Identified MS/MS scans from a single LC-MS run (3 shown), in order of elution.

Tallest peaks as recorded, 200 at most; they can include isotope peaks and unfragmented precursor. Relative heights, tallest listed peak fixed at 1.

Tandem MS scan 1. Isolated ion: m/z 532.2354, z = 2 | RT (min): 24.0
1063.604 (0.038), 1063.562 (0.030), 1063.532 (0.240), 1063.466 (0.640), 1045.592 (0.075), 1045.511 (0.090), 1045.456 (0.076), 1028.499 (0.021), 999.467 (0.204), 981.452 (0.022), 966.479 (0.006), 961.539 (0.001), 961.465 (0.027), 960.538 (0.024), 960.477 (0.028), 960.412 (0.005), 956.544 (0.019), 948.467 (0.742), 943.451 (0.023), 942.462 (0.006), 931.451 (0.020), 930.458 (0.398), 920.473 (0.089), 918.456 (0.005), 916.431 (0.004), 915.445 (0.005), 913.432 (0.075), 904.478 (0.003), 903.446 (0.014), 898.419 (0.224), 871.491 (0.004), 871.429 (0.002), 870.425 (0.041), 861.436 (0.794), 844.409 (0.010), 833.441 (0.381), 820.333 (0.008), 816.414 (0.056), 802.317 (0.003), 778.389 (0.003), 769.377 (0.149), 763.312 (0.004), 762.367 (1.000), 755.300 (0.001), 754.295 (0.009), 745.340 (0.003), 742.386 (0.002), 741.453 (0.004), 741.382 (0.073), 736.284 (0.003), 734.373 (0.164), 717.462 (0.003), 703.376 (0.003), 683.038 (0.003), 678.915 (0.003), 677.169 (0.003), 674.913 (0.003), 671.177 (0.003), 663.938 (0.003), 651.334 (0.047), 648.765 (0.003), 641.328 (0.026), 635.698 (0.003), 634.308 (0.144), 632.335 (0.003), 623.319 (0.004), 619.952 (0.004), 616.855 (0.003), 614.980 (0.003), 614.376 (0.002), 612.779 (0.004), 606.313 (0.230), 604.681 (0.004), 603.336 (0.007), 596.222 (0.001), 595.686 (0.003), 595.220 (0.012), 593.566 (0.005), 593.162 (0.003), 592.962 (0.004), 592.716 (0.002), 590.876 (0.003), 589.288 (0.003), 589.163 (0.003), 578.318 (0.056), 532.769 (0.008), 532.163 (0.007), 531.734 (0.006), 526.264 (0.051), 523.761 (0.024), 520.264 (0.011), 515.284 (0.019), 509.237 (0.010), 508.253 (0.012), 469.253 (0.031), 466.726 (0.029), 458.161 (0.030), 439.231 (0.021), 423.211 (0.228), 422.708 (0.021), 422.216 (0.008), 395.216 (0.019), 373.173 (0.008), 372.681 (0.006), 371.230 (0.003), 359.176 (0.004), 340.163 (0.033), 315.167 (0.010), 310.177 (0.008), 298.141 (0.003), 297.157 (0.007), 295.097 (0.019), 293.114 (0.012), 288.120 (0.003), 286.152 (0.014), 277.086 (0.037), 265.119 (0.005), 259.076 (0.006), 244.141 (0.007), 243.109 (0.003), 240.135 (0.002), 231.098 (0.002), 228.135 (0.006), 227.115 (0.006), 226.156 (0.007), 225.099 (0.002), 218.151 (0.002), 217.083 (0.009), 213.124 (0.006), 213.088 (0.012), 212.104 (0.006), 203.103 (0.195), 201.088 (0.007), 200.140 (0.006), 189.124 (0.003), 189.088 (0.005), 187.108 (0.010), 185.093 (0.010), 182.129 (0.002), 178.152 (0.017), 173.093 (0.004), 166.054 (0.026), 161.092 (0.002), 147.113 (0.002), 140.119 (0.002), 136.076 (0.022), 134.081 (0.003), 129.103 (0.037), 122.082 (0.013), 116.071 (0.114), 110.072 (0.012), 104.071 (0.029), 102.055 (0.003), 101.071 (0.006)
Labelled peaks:
- 166.054: y1 +M(ox)
- 295.097: y2 +E
- 458.161: y3 +Y
- 595.220: y4 +H
- 763.312: y6 +PA
- 820.333: y7 +G
- 244.141: b2 +SR
- 469.253: b5 +GPA
- 606.313: b6 +H
- 769.377: b7 +Y
- 898.419: b8 +E
- 231.098: y2-64
- 277.086: y2-18
- 802.317: y7-18
- 227.115: b2-17
- 589.288: b6-17
- 578.318: a6
- 741.382: a7
- 870.425: a8
- 1063.466: precursor
- 102.055: immonium E
- 110.072: immonium H
- 136.076: immonium Y
- 596.222: y4 iso1
- 742.386: a7 iso1
- 871.429: a8 iso1
Likeliest peptide: SRGPAHYEM(ox) [probable]

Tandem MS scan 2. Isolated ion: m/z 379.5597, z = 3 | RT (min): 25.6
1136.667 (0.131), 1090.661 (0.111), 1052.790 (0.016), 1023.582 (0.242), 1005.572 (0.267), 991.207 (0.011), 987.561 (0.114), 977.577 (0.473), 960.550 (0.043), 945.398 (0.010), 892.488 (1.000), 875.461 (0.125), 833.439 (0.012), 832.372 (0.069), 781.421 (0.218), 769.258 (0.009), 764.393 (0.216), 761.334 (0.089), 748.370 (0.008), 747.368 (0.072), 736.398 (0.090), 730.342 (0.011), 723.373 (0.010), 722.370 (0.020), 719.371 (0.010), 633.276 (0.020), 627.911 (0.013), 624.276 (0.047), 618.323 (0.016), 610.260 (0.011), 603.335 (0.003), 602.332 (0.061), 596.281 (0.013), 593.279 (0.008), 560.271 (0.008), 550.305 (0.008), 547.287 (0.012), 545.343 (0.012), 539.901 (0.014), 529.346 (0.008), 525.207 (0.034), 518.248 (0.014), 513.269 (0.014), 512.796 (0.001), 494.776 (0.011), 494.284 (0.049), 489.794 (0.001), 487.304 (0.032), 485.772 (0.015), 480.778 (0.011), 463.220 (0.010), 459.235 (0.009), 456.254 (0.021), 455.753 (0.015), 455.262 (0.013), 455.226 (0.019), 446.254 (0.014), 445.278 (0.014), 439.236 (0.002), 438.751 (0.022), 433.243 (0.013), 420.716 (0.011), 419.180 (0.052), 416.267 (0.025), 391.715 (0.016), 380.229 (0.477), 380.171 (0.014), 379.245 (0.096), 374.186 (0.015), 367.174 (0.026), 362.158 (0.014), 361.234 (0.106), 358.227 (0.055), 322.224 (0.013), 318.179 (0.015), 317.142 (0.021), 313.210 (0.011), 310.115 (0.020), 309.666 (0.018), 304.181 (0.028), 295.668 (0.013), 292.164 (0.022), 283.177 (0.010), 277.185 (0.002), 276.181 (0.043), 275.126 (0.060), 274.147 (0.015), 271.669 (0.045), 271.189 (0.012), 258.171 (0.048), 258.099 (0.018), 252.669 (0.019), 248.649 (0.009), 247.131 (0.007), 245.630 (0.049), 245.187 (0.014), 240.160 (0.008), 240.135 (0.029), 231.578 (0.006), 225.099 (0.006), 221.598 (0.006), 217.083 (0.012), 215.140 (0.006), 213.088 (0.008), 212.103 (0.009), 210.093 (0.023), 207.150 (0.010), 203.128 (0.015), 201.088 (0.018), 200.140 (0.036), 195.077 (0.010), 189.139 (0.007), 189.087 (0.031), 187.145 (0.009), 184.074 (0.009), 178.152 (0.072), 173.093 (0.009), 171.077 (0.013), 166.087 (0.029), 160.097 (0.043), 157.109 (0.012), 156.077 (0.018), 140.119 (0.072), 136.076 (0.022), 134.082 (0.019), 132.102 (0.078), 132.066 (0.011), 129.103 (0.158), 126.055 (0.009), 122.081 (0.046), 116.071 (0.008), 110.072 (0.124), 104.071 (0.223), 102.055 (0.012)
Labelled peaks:
- 132.102: y1 +L
- 245.187: y2 +L
- 187.145: y3^2 +K
- 313.210: b2 +RR
- 157.109: b2^2
- 318.179: b5^2 +HNA
- 764.393: b6 +E
- 892.488: b7 +K
- 1005.572: b8 +L
- 433.243: b3-17
- 547.287: b4-17
- 274.147: b4-17^2
- 618.323: b5-17
- 309.666: b5-17^2
- 747.368: b6-17
- 374.186: b6-17^2
- 875.461: b7-17
- 987.561: b8-18
- 494.284: b8-18^2
- 494.776: b8-17^2
- 736.398: a6
- 977.577: a8
- 1136.667: precursor
- 102.055: immonium E
- 110.072: immonium H
- 748.370: b6-17 iso1
Likeliest peptide: RRHNAEKLL [secure]

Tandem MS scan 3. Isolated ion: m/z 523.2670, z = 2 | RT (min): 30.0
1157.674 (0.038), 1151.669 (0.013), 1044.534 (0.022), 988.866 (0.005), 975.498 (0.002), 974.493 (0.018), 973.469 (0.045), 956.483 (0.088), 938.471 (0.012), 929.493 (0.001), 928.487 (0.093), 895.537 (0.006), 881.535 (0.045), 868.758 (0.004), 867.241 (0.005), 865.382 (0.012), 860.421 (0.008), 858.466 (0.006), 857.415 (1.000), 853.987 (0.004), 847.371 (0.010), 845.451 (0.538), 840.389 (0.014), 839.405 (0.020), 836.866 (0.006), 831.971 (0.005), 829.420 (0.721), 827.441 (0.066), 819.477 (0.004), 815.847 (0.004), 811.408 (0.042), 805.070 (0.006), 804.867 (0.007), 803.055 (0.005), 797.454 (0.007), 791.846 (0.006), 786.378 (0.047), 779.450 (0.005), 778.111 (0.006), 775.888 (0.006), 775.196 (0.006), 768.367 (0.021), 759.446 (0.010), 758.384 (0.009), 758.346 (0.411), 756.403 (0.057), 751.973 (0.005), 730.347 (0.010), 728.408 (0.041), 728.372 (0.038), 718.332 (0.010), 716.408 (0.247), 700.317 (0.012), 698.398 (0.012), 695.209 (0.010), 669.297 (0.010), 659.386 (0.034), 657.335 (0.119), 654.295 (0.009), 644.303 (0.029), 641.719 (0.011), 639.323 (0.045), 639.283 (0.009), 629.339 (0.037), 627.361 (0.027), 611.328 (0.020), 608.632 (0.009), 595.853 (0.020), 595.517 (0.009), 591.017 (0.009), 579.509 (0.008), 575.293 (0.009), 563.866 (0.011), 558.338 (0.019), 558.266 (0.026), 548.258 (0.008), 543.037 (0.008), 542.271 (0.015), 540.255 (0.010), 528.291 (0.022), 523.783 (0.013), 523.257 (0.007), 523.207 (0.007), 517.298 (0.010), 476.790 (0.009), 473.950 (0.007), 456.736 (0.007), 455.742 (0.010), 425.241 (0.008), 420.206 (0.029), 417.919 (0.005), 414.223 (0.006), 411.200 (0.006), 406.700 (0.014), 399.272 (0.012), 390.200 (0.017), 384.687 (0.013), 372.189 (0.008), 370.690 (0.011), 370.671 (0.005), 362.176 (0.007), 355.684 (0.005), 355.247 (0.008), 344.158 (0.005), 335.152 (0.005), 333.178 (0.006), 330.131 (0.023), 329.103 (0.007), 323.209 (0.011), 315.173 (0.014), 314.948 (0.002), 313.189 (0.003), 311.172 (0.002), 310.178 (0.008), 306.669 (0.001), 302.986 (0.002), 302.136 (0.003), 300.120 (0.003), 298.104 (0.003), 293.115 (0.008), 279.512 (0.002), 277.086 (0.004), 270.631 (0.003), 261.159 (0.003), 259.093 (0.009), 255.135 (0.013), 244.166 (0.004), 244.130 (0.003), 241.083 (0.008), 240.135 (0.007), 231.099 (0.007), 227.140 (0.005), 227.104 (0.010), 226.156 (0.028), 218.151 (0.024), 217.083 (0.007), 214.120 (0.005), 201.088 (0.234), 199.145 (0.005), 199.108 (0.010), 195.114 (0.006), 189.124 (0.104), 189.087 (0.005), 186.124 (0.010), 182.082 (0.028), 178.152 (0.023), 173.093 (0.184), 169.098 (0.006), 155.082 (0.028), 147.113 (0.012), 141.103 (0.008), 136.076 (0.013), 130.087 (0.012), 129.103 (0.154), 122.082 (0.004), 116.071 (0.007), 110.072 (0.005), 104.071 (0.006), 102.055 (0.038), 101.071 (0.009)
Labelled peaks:
- 189.124: y2 +VA
- 558.338: y5 +RNV
- 659.386: y6 +T
- 716.408: y7 +G
- 845.451: y8 +E
- 974.493: y9 +E
- 201.088: b2 +AE
- 330.131: b3 +E
- 644.303: b6 +GTR
- 758.346: b7 +N
- 857.415: b8 +V
- 956.483: b9 +V
- 698.398: y7-18
- 827.441: y8-18
- 414.223: y8-18^2
- 370.671: b7-18^2
- 839.405: b8-18
- 840.389: b8-17
- 420.206: b8-18^2
- 938.471: b9-18
- 173.093: a2
- 302.136: a3
- 730.347: a7
- 829.420: a8
- 928.487: a9
- 186.124: int. NV-28
- 199.145: int. VV
- 214.120: int. NV
- 231.099: int. EE-28
- 241.083: int. EE-18
- 259.093: int. EE
- 313.189: int. NVV
- 102.055: immonium E
- 929.493: a9 iso1
- 975.498: y9 iso1
Likeliest peptide: AEEGTRNVVA [secure]

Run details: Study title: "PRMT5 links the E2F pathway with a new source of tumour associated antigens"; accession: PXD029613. Sampled organism(s): Homo sapiens. The samples were not digested with a protease. The peptides were measured on Orbitrap Fusion Lumos.